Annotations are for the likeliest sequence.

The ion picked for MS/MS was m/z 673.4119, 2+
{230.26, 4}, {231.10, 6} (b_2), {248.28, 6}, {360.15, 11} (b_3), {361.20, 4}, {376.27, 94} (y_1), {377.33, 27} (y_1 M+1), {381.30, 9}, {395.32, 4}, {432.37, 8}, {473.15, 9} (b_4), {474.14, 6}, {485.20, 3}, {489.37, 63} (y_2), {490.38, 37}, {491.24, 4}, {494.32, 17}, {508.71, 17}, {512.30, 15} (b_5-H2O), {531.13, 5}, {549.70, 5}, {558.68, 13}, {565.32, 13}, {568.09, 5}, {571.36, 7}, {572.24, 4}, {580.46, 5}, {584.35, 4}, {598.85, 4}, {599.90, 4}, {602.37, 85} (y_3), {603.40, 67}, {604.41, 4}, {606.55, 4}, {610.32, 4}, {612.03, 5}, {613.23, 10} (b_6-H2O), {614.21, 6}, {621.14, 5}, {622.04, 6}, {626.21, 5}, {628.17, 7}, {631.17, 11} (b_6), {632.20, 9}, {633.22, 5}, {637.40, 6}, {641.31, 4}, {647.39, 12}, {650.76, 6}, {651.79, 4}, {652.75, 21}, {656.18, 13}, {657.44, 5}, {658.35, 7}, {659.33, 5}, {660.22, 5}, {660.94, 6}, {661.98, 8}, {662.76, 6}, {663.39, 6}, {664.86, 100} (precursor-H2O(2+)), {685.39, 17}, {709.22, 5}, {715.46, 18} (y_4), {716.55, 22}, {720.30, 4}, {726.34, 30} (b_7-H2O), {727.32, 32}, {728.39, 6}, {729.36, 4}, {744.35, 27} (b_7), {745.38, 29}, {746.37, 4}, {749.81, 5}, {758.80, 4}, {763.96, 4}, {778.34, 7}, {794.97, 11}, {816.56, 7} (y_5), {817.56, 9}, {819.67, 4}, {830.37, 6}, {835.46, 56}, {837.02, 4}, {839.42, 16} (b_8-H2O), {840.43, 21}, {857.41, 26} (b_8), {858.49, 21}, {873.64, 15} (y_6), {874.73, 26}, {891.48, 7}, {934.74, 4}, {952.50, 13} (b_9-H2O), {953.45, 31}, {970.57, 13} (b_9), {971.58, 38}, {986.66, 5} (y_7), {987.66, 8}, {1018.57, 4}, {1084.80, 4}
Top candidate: TEELGTILLK[TMT6plex], 0.99
PTMs: a TMT 6/10/11-plex tag on K10; Theoretical neutral mass: 1344.8067 Da; Explained intensity: 42%; Backbone bonds with an ion: 8 of 9; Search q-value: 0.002; Protein: Small nuclear ribonucleoprotein E (PAPYR_3546, A0ABQ8US44); Order not fixed by the main ion series: T1-E2

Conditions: The sample comes from Paratrimastix pyriformis. Conditions of this sample: material: cells; tmt channels: differential centrifugation subcellular fractions (LOPIT). The digest was prepared with trypsin. Fragmentation: CID; instrument: Orbitrap Fusion. Expect fragment mass errors of up to 0.5 m/z.